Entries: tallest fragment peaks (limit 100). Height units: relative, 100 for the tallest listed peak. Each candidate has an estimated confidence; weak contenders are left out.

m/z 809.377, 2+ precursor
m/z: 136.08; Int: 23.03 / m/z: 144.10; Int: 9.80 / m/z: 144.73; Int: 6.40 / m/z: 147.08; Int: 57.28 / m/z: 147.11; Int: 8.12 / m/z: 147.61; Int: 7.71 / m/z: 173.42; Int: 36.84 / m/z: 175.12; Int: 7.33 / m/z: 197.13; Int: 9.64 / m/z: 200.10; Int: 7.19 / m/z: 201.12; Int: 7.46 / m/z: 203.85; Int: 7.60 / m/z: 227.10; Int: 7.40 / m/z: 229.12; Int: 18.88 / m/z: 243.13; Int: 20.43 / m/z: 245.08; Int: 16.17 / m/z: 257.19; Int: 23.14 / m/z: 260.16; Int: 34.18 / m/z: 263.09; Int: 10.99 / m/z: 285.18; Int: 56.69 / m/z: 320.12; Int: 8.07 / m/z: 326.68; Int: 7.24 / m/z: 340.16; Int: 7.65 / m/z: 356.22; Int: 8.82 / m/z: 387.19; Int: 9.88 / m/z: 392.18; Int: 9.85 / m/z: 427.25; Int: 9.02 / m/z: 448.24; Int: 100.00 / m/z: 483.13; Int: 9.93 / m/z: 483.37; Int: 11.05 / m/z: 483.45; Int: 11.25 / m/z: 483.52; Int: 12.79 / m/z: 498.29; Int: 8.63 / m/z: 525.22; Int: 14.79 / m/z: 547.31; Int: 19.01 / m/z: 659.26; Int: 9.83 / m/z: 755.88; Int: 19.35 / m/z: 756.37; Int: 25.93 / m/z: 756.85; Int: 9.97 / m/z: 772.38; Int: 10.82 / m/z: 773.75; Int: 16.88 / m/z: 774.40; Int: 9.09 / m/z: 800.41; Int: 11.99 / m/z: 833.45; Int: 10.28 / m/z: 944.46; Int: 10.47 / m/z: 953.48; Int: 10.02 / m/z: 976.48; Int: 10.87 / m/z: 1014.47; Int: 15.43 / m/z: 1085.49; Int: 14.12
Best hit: ELIAAEEEEAGSELQ
Est. probability: 0.99
Formula: C67H108N16O30; Theoretical neutral mass: 1616.7417 Da; Share of listed intensity explained: 24%; Backbone bonds with an ion: 9 of 14; Protein match: Uncharacterized protein (CLOSTASPAR_01799, C0CXS4); Organism: [Clostridium] asparagiforme; Measured neutral mass: 1616.739 Da; Order not shown by the fragments: E1-L2, G11-E13
Peak annotations: y1+ = 147.08; y2+ = 260.16; b2+ = 243.13; b3+ = 356.22; b4+ = 427.25; b5+ = 498.29; b7+ = 756.37; b9+ = 1014.47; b10+ = 1085.49

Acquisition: Experimental condition: material: cell lysate; treatment: vehicle (DMSO); time: 4 h. Protein digestion was performed with trypsin. Acquisition was done on Orbitrap Fusion.